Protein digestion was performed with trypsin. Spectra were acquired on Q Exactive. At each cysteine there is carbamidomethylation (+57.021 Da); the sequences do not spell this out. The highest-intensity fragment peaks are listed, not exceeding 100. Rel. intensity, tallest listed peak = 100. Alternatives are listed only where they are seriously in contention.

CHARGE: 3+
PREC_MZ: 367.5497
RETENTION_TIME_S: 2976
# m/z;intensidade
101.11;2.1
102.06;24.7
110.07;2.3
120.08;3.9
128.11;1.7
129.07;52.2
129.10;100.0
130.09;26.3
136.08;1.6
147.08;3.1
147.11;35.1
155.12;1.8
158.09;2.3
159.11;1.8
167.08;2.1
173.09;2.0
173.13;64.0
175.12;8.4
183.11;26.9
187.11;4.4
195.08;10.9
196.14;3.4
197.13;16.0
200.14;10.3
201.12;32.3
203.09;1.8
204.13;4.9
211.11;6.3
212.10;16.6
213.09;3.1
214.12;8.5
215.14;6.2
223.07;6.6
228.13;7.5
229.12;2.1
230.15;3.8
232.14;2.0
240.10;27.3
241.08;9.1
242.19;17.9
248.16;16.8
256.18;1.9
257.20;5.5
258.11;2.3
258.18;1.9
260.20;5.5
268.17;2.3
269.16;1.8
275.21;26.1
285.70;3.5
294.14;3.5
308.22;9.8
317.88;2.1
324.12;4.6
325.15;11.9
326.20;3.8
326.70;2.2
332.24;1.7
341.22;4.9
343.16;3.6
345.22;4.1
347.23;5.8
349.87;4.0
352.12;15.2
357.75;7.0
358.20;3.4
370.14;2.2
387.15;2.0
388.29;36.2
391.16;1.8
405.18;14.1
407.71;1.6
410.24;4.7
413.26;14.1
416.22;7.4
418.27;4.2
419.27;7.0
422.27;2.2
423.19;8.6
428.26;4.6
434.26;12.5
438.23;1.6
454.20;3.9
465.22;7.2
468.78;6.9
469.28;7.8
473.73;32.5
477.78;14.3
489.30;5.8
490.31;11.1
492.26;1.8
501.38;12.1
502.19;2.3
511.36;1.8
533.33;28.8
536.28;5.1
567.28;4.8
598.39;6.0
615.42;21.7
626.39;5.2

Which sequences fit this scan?
EQEVNILKK
Assignment confidence: 99%
Could also be: -

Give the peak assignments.
147.11 y1; 275.21 y2; 388.29 y3; 501.38 y4; 615.42 y5; 308.22 y5^2; 357.75 y6^2; 422.27 y7^2; 258.11 b2; 387.15 b3; 129.10 y1-H2O; 130.09 y1-NH3; 257.20 y2-H2O; 258.18 y2-NH3; 598.39 y5-NH3; 413.26 y7-H2O^2; 477.78 y8-NH3^2; 240.10 b2-H2O; 241.08 b2-NH3; 102.06 a1; 325.15 internal EVN-H2O; 341.22 internal NIL; 343.16 internal EVN; 101.11 Imm-K

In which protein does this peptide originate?
Myosin-9 (MYH9, P35579, Homo sapiens), residues 1166 to 1174.

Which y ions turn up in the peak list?
y1, y2, y3, y4, y5, y6 and y7.

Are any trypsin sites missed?
Number missed: 1, directly after K8.